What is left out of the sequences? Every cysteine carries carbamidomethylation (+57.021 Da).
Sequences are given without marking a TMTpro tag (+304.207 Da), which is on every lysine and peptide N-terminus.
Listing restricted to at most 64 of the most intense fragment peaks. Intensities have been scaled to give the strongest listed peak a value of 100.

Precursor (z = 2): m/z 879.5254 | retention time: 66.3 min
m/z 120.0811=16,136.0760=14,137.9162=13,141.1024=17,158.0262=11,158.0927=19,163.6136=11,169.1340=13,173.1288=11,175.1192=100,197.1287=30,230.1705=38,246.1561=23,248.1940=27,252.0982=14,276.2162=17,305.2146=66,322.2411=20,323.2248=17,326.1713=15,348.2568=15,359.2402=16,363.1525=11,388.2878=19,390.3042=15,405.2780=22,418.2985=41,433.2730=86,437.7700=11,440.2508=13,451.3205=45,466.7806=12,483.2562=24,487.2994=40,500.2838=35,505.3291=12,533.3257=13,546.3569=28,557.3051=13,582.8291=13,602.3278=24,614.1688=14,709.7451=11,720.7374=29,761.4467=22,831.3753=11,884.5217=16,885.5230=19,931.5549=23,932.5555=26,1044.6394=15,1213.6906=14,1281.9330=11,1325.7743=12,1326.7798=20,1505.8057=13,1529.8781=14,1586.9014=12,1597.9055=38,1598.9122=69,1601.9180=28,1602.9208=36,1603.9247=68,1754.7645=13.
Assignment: QLSQLGLLTPVER, probability 99%
Mods: only the fixed ones; Formula: C72[13C]7H137N19[15N]2O23; Calculated mass: 1757.0372 Da; Precursor mass error: -0.5 ppm; Matched intensity: 33%; Backbone bonds with an ion: 8 of 12; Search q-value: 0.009
Peak assignments: 175.1192 is y1 +R, 500.2838 is y4 +PVE, 884.5217 is y8, 1325.7743 is y12, 433.2730 is b1 +Q, 546.3569 is b2 +L, 761.4467 is b4 +SQ, 931.5549 is b6 +LG, 1044.6394 is b7 +L, 158.0927 is y1-NH3, 483.2562 is y4-NH3, 405.2780 is a1, 326.1713 is PVE internal, 305.2146 is intact tag, 932.5555 is b6 M+1

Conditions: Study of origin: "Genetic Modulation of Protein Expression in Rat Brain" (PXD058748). The sample derives from Rattus norvegicus. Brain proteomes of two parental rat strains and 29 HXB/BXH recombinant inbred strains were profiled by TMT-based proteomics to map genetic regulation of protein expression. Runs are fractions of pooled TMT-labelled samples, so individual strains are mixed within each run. Sample conditions: material: whole brain. The protease here was trypsin. The spectra come from Orbitrap Fusion, and fragmentation was by HCD.